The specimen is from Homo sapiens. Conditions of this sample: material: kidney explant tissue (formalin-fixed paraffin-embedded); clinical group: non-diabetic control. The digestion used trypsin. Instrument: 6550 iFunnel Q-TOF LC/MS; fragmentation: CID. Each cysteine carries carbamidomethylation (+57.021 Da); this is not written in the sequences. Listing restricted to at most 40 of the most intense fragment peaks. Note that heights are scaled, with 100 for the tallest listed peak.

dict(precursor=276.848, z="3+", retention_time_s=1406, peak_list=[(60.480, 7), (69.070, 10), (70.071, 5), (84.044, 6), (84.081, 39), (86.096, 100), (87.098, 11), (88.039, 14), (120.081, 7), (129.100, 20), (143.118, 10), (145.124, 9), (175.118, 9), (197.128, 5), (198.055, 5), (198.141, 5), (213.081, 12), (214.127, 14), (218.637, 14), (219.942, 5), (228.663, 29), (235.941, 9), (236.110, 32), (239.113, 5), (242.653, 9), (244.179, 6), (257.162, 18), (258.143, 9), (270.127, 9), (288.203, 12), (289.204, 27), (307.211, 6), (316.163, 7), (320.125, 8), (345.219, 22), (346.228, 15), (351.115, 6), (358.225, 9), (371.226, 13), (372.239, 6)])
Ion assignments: 84.044 is imm. E-H2O, 84.081 is imm. K-NH3, 86.096 is imm. L/I, 87.098 is imm. L/I iso1, 288.203 is y2, 345.219 is y3, 358.225 is y6(2+), 371.226 is b3
Rank 1: LKEIGRI [tentative]